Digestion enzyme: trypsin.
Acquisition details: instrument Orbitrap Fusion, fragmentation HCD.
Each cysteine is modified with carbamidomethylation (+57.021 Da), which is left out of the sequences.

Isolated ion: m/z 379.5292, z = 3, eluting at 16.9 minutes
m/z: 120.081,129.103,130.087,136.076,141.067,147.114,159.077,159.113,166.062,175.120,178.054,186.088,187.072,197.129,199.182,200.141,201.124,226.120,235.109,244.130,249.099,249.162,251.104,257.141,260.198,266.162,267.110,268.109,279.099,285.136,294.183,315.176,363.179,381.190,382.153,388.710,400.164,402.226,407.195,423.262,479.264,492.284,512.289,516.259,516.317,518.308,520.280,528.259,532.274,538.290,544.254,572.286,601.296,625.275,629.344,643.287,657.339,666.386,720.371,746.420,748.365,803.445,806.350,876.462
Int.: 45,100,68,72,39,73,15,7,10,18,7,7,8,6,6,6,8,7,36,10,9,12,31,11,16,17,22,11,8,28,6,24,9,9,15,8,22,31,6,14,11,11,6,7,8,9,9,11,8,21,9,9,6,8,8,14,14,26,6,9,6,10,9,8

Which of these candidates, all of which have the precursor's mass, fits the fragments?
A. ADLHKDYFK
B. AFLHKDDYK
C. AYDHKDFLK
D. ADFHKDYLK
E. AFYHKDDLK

Choose D, ADFHKDYLK.

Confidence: confident, 99%
Peak assignments: imm F (120.081); y1-H2O (129.103); y1-NH3 (130.087); imm Y (136.076); y1 (147.114); a2 (159.077); b2 (187.072); y2 (260.198); internal HKD (381.190); internal DFH (400.164); y6^2 (402.226); internal KDY (407.195); y3 (423.262); y4-H2O (520.280); internal DFHK (528.259); y4 (538.290); internal HKDY (544.254); y5 (666.386); y6 (803.445)